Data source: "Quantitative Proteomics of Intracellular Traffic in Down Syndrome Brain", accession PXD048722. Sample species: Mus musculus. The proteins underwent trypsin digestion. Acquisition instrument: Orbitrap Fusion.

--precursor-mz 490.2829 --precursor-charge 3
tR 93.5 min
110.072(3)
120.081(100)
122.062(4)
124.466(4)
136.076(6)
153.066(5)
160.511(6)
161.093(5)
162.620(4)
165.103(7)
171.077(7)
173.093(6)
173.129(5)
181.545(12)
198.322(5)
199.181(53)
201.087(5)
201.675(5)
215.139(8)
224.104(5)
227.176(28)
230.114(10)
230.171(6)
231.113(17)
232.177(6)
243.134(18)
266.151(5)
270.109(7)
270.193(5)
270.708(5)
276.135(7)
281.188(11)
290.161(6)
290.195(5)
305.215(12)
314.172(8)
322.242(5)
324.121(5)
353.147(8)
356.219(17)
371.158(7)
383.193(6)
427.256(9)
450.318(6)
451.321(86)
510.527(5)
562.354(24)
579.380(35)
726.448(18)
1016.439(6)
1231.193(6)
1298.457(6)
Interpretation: LLEASTQFQK[+304.2071] - secure
Mods: a TMTpro tag on K10; Calculated mass: 1467.8258 Da; Mass error: +0.7 ppm; Backbone bonds with an ion: 6 of 9; Source protein: Solute carrier family 12 member 2 (Slc12a2, P55012); Position in protein: 1001-1010; Observed mass: 1467.827 Da; Order taken from the database: S5-Q7
Assignments: imm. F = 120.081 | int EA-CO = 173.093 | a2 = 199.181 | int EA = 201.087 | int LE-CO = 215.139 | b2 = 227.176 | int TQ = 230.114 | int LE = 243.134 | int QF = 276.135 | y2^2+ = 290.195 | whole tag = 305.215 | int LEA = 314.172 | b3 = 356.219 | b4 = 427.256 | y1 = 451.321 | y2-NH3 = 562.354 | y2 = 579.380 | y3 = 726.448